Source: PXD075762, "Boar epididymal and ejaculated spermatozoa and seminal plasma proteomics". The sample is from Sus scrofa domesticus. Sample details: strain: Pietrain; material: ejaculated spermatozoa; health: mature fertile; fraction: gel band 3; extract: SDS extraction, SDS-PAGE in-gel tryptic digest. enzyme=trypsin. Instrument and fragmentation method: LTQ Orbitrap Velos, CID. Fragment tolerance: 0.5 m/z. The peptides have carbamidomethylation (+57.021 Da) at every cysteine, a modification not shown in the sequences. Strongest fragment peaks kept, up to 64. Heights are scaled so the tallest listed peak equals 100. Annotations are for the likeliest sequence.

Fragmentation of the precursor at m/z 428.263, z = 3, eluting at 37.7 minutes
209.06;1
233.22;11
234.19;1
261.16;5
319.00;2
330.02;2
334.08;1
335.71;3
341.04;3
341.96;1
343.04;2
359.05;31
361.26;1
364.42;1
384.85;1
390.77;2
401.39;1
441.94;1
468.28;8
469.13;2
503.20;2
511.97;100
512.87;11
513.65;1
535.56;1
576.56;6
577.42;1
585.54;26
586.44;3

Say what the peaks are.
a2: 233.22
b2: 261.16
y7 2+: 468.28
y8 2+: 511.97
y9-H2O 2+: 576.56
y9 2+: 585.54

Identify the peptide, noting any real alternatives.
LFSIRHQILR
Probability correct: 0.99

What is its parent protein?
Angiotensin-converting enzyme (ACE, F1RRW5), residues 1283 to 1292 (shared; other genes: 7).

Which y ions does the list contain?
y7, y8 and y9.

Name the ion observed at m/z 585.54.
The annotation at m/z 585.54 is y9 2+, which stands for the last 9 residues (FSIRHQILR), charge 2+.

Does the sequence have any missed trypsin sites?
Uncut after R5; total 1.